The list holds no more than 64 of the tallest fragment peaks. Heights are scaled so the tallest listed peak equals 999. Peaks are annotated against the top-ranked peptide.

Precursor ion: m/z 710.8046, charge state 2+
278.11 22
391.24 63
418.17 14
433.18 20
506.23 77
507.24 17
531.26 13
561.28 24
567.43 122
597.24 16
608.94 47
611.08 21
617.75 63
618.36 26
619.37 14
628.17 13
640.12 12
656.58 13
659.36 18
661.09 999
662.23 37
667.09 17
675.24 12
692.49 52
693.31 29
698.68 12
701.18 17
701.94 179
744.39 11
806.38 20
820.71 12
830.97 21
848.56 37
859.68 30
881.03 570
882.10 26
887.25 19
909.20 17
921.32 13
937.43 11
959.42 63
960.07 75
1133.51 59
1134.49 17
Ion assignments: y9 (1133.51) | y9++ (567.43) | y10++ (617.75) | y10-H2O++ (608.94) | prec-H2O++ (701.94) | y9 isotope (1134.49)
Putative IDs: {"ADTPDDFQLHN[Deamidated]F": 0.95}
Molecular formula: C63H85N15O23 | Calculated mass: 1419.5943 Da | Explained intensity: 16% | Backbone bonds with an ion: 2 of 11 | Observed mass: 1419.595 Da

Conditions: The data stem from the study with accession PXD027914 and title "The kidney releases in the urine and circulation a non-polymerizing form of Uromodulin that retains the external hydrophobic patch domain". Sampled organism(s): Homo sapiens. Sample conditions: method: Orbitrap Fusion Lumos, chymotrypsin digest, CID. Proteins were proteolysed with chymotrypsin. The fragmentation method was CID. Fragment tolerance: 0.5 m/z.